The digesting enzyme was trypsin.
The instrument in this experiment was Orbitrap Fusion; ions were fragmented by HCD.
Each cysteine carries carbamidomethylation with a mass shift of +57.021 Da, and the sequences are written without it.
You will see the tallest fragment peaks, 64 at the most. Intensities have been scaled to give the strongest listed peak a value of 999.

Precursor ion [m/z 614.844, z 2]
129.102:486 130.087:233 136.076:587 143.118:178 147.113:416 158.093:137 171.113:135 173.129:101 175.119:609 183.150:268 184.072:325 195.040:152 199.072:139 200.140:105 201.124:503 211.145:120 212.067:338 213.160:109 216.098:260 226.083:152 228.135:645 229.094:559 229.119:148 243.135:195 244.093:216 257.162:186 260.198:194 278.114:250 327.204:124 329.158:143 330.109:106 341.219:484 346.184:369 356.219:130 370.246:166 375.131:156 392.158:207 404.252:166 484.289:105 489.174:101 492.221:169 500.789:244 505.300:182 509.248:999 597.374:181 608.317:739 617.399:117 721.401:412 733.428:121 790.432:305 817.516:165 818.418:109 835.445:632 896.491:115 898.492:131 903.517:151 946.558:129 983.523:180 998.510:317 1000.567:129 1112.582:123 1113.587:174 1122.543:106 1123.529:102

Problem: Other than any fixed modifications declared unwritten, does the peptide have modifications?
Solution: No, none to report.

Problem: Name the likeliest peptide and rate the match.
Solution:
* DIPLADKDTLK - 0.99

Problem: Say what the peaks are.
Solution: 129.102 [y1-H2O], 130.087 [y1-NH3], 147.113 [y1], 201.124 [a2], 229.119 [b2], 260.198 [y2], 500.789 [y9++], 790.432 [y7], 903.517 [y8], 1000.567 [y9]
Apparently also in the isolation window: NNYNLVYGGGR [z=2] - 175.119 [y1], 229.094 [b2], 346.184 [y4], 392.158 [b3], 509.248 [y5], 608.317 [y6], 721.401 [y7], 835.445 [y8], 998.510 [y9]